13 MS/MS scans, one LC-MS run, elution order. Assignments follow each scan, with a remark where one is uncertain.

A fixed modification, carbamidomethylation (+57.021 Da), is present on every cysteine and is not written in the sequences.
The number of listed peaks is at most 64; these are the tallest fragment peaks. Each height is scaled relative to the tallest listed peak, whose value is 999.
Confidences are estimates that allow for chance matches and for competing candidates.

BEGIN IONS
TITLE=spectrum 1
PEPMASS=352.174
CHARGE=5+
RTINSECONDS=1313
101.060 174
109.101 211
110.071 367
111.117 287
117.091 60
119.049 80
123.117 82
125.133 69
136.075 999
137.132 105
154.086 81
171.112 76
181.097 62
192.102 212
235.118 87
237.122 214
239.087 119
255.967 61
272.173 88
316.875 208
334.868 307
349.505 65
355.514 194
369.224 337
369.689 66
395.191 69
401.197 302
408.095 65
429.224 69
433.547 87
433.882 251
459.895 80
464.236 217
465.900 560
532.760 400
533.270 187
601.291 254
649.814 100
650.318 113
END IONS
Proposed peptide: YTPPPHHSGREEPRP - 0.99
Intensity explained: 60%
Annotated peaks: y2 (272.173); y3 (369.224); y8^2 (464.236); y9^2 (532.760); y9^3 (355.514); y10^2 (601.291); y10^3 (401.197); y11^2 (649.814); y11^3 (433.547); y12^3 (465.900); a2 (237.122); internal PH (235.118); internal PPPH (429.224); imm(H) (110.071); imm(Y) (136.075); y11^2 isotope (650.318)

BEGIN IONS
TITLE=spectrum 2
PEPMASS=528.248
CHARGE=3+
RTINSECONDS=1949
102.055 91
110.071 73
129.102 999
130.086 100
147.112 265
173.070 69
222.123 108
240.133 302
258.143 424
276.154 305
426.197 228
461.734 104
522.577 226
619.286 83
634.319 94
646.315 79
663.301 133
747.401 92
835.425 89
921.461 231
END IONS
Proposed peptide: KEKEM[Oxidation]QM[Oxidation]ELQEK - 0.90
Intensity explained: 69%
Annotated peaks: y1 (147.112); y2 (276.154); y10^2 (663.301); b2 (258.143); y1-H2O (129.102); y1-NH3 (130.086); b2-H2O (240.133); precursor-NH3^3 (522.577); imm(E) (102.055)

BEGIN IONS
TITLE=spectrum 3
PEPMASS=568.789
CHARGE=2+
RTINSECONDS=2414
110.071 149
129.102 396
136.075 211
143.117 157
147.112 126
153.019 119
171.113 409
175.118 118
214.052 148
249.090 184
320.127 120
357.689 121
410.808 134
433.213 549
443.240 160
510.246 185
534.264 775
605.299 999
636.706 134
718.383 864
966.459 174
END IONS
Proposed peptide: VATM[Oxidation]LATGSNR - 0.99
Intensity explained: 73%
Annotated peaks: y1 (175.118); y4 (433.213); y5 (534.264); y6 (605.299); y7 (718.383); y9 (966.459); b2 (171.113); y10-H2O^2 (510.246); a2 (143.117); internal TM[Oxidation] (249.090); internal ATM[Oxidation] (320.127)

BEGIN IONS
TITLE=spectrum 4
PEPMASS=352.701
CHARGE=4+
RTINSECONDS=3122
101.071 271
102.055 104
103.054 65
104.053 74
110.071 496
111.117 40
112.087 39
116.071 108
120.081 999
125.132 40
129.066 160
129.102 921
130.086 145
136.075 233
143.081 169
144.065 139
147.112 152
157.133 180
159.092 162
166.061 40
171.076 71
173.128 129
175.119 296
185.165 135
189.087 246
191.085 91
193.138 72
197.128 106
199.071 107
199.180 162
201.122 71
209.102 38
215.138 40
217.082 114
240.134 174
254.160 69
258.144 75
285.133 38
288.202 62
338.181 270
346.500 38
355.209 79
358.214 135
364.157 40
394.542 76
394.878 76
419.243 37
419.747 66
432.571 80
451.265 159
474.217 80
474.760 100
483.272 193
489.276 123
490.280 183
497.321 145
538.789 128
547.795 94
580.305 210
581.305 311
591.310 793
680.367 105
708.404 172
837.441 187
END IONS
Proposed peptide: LLSEKEKEIYR - 0.99
Intensity explained: 32%
Annotated peaks: y1 (175.119); y2 (338.181); y3 (451.265); y4 (580.305); y5 (708.404); y6 (837.441); y7^2 (483.272); y8^2 (547.795); y9^2 (591.310); y9^3 (394.542); y7-NH3^2 (474.760); y8-H2O^2 (538.789); a2 (199.180); internal SEKE (474.217); imm(E) (102.055); imm(R-NH3) (112.087); imm(Y) (136.075); y9^3 isotope (394.878)

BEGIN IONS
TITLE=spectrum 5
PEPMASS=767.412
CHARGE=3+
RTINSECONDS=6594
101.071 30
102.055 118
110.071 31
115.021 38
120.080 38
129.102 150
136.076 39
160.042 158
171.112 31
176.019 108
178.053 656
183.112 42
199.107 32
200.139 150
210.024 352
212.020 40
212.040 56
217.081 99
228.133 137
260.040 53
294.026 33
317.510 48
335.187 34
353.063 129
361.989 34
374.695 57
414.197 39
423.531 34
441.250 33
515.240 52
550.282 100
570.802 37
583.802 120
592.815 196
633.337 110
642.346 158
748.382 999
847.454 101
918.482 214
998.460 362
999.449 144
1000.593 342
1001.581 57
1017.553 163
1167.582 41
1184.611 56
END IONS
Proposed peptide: QVLLKEEQSEVVAVPTSQTSK - 0.90
Intensity explained: 52%
Annotated peaks: y3 (335.187); y5 (550.282); y7 (748.382); y7^2 (374.695); y8 (847.454); y9 (918.482); y10 (1017.553); b2 (228.133); b10 (1184.611); b10^2 (592.815); b11^2 (642.346); y1-H2O (129.102); b10-NH3 (1167.582); b10-H2O^2 (583.802); b11-H2O^2 (633.337); a1 (101.071); a2 (200.139); internal VA (171.112); internal PT (199.107); internal SE (217.081); internal PTSQ (414.197); imm(E) (102.055)

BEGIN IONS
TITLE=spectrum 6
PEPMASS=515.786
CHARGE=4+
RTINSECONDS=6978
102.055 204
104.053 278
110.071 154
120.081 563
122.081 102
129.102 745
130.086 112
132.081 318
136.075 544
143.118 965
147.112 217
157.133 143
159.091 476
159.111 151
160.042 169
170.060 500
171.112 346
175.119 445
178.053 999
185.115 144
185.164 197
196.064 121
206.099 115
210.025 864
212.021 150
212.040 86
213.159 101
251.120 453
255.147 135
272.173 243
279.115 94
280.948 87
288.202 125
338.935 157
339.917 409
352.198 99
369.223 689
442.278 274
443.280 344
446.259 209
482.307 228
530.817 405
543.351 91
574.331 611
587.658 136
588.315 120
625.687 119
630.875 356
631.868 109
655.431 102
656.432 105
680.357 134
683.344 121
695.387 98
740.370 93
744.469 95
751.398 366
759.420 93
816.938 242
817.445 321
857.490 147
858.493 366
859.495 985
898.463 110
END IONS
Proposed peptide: WLKDQELSPREPVLPPR - 0.99
Intensity explained: 28%
Annotated peaks: y1 (175.119); y2 (272.173); y3 (369.223); y3^2 (185.115); y4 (482.307); y9^2 (530.817); y10^2 (574.331); y11^2 (630.875); y12^2 (695.387); y13^2 (759.420); y14^2 (816.938); y15^3 (587.658); y2-NH3 (255.147); y3-NH3 (352.198); b11-NH3^2 (683.344); imm(E) (102.055); imm(W) (159.091); y14^2 isotope (817.445)

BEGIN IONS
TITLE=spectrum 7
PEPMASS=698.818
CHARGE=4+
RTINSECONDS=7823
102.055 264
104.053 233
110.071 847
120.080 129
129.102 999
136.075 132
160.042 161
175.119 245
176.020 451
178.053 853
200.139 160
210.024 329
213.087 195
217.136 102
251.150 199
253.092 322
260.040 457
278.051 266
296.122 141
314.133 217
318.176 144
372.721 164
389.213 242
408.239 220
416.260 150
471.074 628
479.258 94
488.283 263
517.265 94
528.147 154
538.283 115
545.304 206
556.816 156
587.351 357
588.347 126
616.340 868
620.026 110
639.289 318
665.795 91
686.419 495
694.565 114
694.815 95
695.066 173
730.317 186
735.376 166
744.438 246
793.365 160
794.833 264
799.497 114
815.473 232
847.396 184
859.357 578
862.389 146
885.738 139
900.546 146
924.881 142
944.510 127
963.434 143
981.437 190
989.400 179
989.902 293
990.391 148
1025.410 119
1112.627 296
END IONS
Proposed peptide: HDCDLLREQYEEEMEAKAELQR - 0.99
Intensity explained: 43%
Annotated peaks: y1 (175.119); y3 (416.260); y4 (545.304); y5 (616.340); y6 (744.438); y6^2 (372.721); y7 (815.473); y7^2 (408.239); y8 (944.510); y9^2 (538.283); y20^3 (847.396); y21^3 (885.738); b2 (253.092); b4 (528.147); b10^2 (665.795); b11^2 (730.317); b12^2 (794.833); b13^2 (859.357); b14^2 (924.881); b15^2 (989.400); precursor-NH3^4 (694.565); imm(E) (102.055); imm(M) (104.053); imm(H) (110.071); imm(Y) (136.075); precursor-NH3^4 isotope (694.815); precursor-NH3^4 2nd isotope (695.066); b15^2 isotope (989.902)

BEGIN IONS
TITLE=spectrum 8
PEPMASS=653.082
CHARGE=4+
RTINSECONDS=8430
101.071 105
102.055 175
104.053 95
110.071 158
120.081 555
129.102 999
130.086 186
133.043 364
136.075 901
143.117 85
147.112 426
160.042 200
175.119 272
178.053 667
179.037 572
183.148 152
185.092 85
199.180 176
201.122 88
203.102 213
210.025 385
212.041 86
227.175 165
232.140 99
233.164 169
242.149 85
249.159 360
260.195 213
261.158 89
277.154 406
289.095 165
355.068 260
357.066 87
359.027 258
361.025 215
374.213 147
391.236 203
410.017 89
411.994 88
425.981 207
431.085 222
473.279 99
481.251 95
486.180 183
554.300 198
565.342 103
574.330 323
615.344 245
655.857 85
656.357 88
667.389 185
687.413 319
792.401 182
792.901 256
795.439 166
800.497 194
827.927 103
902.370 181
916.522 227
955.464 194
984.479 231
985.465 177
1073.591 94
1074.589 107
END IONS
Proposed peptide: YLLTKPAHIGSEDTGACQLYMLK - 0.90
Intensity explained: 45%
Annotated peaks: y1 (147.112); y2 (260.195); y3 (391.236); y4 (554.300); y5 (667.389); y6 (795.439); y7 (955.464); b2 (277.154); b12^2 (655.857); b15^2 (792.401); b16^2 (827.927); y1-H2O (129.102); y1-NH3 (130.086); y3-NH3 (374.213); b4-H2O (473.279); a2 (249.159); internal GAC (289.095); imm(Q) (101.071); imm(E) (102.055); imm(M) (104.053); imm(H) (110.071); imm(C(cam)) (133.043); imm(Y) (136.075); b12^2 isotope (656.357); b15^2 isotope (792.901)
Further peaks fit a co-eluting peptide: ETSADILTQIGR/2 at m/z 652.35, with y1 (175.119); y2 (232.140); y5 (574.330); y6 (687.413); y7 (800.497); y10 (1073.591)

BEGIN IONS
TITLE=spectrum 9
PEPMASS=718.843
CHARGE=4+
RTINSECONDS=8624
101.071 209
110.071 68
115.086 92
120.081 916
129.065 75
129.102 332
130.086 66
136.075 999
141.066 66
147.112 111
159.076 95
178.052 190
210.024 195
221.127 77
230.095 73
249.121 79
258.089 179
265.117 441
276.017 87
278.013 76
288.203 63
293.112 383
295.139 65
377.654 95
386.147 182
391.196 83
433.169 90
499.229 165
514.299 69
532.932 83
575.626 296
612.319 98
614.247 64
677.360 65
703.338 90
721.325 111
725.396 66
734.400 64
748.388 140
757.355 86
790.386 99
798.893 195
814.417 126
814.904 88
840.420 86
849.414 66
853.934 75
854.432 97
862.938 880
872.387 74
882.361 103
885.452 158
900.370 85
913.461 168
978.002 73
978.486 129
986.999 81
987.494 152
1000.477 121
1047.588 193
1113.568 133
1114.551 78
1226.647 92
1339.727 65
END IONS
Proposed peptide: YESAYGTQFTPCQLLLDHANNSSKK - 0.99
Intensity explained: 77%
Annotated peaks: y1 (147.112); y6 (677.360); y7 (748.388); y8 (885.452); y9 (1000.477); y10 (1113.568); y11 (1226.647); y12 (1339.727); y13^2 (734.400); y14^2 (814.417); y15^2 (862.938); y15^3 (575.626); y16^2 (913.461); y17^2 (986.999); b2 (293.112); b5 (614.247); b8 (900.370); y1-H2O (129.102); y1-NH3 (130.086); y13-H2O^2 (725.396); y15-H2O^2 (853.934); y15-NH3^2 (854.432); y17-H2O^2 (978.002); y17-NH3^2 (978.486); b4-H2O (433.169); b8-H2O (882.361); a2 (265.117); internal SA-H2O (141.066); internal SA (159.076); internal FT-CO (221.127); internal PC-CO (230.095); internal FT (249.121); internal PC (258.089); internal PCQ (386.147); internal PCQL (499.229); internal PCQLL (612.319); imm(Q) (101.071); imm(H) (110.071); imm(F) (120.081); imm(Y) (136.075); y17^2 isotope (987.494)

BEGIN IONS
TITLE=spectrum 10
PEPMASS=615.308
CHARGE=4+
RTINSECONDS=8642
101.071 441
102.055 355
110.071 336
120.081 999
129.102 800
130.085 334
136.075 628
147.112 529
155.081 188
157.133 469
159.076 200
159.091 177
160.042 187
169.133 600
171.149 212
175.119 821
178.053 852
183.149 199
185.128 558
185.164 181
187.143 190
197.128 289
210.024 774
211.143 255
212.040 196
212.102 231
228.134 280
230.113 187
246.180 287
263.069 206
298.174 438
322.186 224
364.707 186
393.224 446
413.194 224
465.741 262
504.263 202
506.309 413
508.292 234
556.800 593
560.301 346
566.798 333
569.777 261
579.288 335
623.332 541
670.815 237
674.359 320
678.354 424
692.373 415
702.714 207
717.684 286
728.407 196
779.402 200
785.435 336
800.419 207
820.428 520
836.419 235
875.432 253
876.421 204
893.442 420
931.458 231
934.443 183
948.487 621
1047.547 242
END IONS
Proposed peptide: KM[Oxidation]HPLPGTQLLDM[Oxidation]AGGTGDIAFR - 0.99
Intensity explained: 30%
Annotated peaks: y1 (175.119); y2 (322.186); y3 (393.224); y4 (506.309); y6 (678.354); y7 (779.402); y8 (836.419); y9 (893.442); b3 (413.194); b5 (623.332); b10^2 (560.301); b12^2 (674.359); y9-H2O (875.432); y9-NH3 (876.421); imm(Q) (101.071); imm(H) (110.071); imm(F) (120.081)

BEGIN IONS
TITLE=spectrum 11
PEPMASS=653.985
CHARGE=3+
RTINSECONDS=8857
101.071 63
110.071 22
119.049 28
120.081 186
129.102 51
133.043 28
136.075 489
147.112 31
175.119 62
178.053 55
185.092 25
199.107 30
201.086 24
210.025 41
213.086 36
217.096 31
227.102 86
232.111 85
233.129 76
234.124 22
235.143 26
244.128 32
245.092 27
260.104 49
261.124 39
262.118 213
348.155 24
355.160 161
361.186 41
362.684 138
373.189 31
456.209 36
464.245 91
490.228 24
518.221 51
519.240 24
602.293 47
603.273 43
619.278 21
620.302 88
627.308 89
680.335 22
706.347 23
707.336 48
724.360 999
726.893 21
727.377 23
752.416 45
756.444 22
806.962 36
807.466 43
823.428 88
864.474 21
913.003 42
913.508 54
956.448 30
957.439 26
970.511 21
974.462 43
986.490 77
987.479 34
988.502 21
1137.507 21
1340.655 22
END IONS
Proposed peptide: FNVSATPEQYVPYSTTR - 0.50; FNVTGTPEQYVPYSTTR - 0.40
Annotated peaks for the leading candidate: y1 (175.119); y4 (464.245); y5 (627.308); y6 (724.360); y6^2 (362.684); y7 (823.428); y8 (986.490); y11 (1340.655); b2 (262.118); b3 (361.186); b6 (620.302); b9 (974.462); b10 (1137.507); y6-H2O (706.347); y6-NH3 (707.336); b2-NH3 (245.092); b6-H2O (602.293); b6-NH3 (603.273); b9-H2O (956.448); a2 (234.124); internal TP (199.107); internal PE (227.102); internal PY-CO (233.129); internal PY (261.124); internal PYS (348.155); internal PEQ (355.160); internal TPEQ (456.209); internal PEQY (518.221); imm(Q) (101.071); imm(F) (120.081); imm(Y) (136.075)

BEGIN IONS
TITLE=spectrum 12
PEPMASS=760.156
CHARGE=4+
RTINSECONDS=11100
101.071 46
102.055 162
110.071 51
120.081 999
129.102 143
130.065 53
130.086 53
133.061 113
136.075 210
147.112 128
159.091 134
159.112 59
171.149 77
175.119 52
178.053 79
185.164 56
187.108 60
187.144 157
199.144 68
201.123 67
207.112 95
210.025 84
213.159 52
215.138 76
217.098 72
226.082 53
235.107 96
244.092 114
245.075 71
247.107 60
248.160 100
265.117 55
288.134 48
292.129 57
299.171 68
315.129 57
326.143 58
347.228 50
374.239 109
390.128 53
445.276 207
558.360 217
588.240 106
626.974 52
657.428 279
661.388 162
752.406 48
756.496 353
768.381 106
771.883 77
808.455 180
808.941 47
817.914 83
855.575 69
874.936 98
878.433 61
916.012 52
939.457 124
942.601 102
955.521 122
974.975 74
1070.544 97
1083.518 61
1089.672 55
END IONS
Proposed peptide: YAGLKKEDIAMWEVNEAFSVVVLANIK - 0.99
Intensity explained: 68%
Annotated peaks: y1 (147.112); y3 (374.239); y4 (445.276); y5 (558.360); y6 (657.428); y7 (756.496); y9 (942.601); y10 (1089.672); b2 (235.107); b3 (292.129); b13^2 (768.381); b14^2 (817.914); b15^2 (874.936); b16^2 (939.457); b17^2 (974.975); y1-H2O (129.102); y1-NH3 (130.086); b2-H2O (217.098); b19-NH3^2 (1083.518); a2 (207.112); internal SV-CO (159.112); internal VV-CO (171.149); internal VL-CO (185.164); internal SV (187.108); internal VV (199.144); internal VL (213.159); internal NE-H2O (226.082); internal NE (244.092); internal ED (245.075); internal LAN (299.171); internal NEA (315.129); imm(E) (102.055); imm(F) (120.081); imm(Y) (136.075); imm(W) (159.091)

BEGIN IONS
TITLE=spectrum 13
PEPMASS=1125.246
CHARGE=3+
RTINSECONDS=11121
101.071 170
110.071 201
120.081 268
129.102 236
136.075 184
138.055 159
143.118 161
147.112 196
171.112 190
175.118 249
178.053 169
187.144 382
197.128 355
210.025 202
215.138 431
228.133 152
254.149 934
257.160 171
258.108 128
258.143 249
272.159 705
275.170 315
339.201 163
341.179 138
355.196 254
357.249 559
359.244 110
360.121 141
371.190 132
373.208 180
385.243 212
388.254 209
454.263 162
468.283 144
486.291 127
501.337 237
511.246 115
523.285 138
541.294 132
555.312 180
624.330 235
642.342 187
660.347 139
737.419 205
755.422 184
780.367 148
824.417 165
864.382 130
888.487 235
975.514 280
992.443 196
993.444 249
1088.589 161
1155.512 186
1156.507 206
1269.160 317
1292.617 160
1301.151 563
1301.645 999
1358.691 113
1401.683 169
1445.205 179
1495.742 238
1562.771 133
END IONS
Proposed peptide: LTGLTSSIPDM[Oxidation]ILGHLFSQEELSGNSELIQK - 0.90
Intensity explained: 63%
Annotated peaks: y1 (147.112); y2 (275.170); y3 (388.254); y4 (501.337); y9 (975.514); y10 (1088.589); y23^2 (1301.151); b2 (215.138); b3 (272.159); b4 (385.243); b5 (486.291); b7 (660.347); y1-H2O (129.102); y2-H2O (257.160); y2-NH3 (258.143); b2-H2O (197.128); b3-H2O (254.149); b5-H2O (468.283); b6-H2O (555.312); b7-H2O (642.342); b8-H2O (755.422); a2 (187.144); a4 (357.249); internal GL-CO (143.118); internal GL (171.112); internal QE (258.108); internal PDM[Oxidation] (360.121); internal TGLT (373.208); imm(Q) (101.071); imm(H) (110.071); imm(F) (120.081); y23^2 isotope (1301.645)

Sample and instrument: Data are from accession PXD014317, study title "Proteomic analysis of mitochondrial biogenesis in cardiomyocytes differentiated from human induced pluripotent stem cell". Organisms in this study: Homo sapiens and Mus musculus. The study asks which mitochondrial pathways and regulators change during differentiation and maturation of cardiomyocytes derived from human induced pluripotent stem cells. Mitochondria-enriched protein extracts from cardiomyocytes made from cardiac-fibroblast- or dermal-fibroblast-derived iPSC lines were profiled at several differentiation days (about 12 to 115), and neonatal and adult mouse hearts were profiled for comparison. Sample conditions: material: heart; time: adult (90 days); extract: mitochondria-enriched protein extract. Digested with trypsin. Data were collected on Q Exactive.